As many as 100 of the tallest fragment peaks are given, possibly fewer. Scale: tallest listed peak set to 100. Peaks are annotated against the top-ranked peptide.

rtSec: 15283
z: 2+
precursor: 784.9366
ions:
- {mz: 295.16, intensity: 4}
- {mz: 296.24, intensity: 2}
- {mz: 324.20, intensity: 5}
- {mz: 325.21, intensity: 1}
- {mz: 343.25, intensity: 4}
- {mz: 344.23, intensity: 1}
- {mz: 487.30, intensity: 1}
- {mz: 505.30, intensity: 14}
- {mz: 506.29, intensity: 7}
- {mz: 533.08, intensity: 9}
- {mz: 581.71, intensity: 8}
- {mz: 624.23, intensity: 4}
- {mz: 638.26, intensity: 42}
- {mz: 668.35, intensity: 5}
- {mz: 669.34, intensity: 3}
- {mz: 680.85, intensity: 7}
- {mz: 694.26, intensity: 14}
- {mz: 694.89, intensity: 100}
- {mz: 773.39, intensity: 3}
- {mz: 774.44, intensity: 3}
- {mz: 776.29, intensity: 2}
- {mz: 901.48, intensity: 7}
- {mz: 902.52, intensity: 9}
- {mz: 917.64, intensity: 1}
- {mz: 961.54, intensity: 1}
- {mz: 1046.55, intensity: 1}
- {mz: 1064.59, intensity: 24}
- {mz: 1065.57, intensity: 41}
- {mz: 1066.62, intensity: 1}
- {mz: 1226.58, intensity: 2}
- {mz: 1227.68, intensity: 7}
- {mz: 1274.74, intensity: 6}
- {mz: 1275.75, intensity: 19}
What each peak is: y2 +IY = 295.16 | y4 +PI = 505.30 | y5 +Y = 668.35 | y9 = 1226.58 | b1 +[TMT6plex]-I = 343.25 | b4 +PWF = 773.39 | b5 +Q = 901.48 | b6 +Y = 1064.59 | b8 +PI = 1274.74 | y4-H2O = 487.30 | b6-H2O = 1046.55
Proposed peptides: {"[TMT6plex]-IPWFQYPIIY": "99%"}
PTMs: a TMT 6/10/11-plex tag on the N-terminus
Theoretical neutral mass: 1567.8642 Da
Share of listed intensity explained: 20%
Bonds covered: 5 of 9
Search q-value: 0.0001
Source protein: Prohibitin-2 (Phb2, Q5XIH7)
Location: 72-81
Specificity: one end was not made by the enzyme

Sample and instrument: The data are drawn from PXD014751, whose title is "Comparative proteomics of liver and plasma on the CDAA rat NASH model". Taxonomy: Rattus norvegicus. Sample conditions: strain: Han Wistar (RjHan:WI); time: 12 weeks on diet; diet: CDAA and CSAA animals mixed in one TMT plex. enzyme=trypsin. Instrument: Orbitrap Fusion Lumos, CID. Fragment masses are of low resolution, good to about 0.5 m/z.